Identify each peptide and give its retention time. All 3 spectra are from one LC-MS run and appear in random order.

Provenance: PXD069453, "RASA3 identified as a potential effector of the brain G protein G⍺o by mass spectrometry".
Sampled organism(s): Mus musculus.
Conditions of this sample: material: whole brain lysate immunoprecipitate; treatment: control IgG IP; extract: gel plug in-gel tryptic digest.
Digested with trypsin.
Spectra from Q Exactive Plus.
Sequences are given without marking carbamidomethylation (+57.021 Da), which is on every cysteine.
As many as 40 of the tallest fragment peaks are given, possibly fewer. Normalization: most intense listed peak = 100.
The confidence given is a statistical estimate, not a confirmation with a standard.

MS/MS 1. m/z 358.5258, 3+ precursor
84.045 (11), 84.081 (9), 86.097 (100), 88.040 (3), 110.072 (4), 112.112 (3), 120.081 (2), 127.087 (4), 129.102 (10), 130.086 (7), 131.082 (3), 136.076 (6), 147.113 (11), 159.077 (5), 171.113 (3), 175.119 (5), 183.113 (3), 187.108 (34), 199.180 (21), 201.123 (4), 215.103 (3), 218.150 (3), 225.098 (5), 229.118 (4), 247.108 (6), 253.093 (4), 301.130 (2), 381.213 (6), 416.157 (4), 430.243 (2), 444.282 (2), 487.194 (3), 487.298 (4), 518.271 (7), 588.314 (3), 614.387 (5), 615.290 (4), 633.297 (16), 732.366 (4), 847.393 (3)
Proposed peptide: LIDVN[Deamidated]HYAK [very high]
Ions assigned: 86.097 -> imm. L/I; 187.108 -> int. DV-CO; 199.180 -> a2; 633.297 -> y5; 147.113 -> y1; 129.102 -> y1-H2O; 84.081 -> imm. K-NH3; 518.271 -> y4; 130.086 -> y1-NH3; 381.213 -> y3; 136.076 -> imm. Y; 225.098 -> int. N[Deamidated]H-CO; 201.123 -> y2-NH3; 253.093 -> int. N[Deamidated]H; 416.157 -> int. N[Deamidated]HY; 229.118 -> int. ID; 110.072 -> imm. H; 732.366 -> y6; 847.393 -> y7; 487.194 -> int. N[Deamidated]HYA; 88.040 -> imm. D; 215.103 -> int. DV; 218.150 -> y2; 301.130 -> int. HY
Elution time: 51.4 minutes

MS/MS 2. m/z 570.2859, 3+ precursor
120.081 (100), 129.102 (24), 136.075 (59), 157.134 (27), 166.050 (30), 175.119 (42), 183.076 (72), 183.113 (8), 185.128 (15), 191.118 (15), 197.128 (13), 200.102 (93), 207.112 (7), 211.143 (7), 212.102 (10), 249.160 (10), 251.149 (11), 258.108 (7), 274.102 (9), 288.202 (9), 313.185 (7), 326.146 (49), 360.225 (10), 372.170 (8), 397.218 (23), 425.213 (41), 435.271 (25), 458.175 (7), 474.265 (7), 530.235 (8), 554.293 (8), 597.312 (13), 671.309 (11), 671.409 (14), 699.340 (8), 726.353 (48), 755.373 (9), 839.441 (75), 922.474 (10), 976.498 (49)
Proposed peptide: AQLADSFHLQ[Deamidated]QFFR [very high]
Ions assigned: 120.081 -> imm. F; 200.102 -> b2; 839.441 -> y6; 183.076 -> b2-NH3; 976.498 -> y7; 726.353 -> y5; 175.119 -> y1; 157.134 -> int. LA-CO; 185.128 -> int. LA; 597.312 -> y4; 251.149 -> int. HL; 274.102 -> int. ADS; 755.373 -> y12²⁺; 258.108 -> int. Q[Deamidated]Q; 313.185 -> b3
Elution time: 148.3 minutes

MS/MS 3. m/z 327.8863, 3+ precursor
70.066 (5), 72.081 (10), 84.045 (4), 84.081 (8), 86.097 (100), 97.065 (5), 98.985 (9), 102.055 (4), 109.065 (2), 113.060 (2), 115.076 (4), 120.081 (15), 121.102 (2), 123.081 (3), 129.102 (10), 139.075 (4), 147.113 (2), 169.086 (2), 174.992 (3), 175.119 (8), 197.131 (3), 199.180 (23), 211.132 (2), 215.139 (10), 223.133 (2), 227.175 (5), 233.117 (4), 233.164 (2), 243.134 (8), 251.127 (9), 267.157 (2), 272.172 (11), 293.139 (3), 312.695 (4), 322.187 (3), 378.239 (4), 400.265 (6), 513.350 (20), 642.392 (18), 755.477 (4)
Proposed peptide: LILELKPR [very high]
Ions assigned: 86.097 -> imm. L/I; 199.180 -> a2; 513.350 -> y4; 642.392 -> y5; 272.172 -> y2; 215.139 -> int. LE-CO; 175.119 -> y1; 84.081 -> imm. K-NH3; 243.134 -> int. LE; 400.265 -> y3; 227.175 -> b2; 70.066 -> imm. P; 755.477 -> y6; 84.045 -> imm. E-H2O; 378.239 -> y6²⁺; 312.695 -> y5-H2O²⁺; 102.055 -> imm. E
Elution time: 82.6 minutes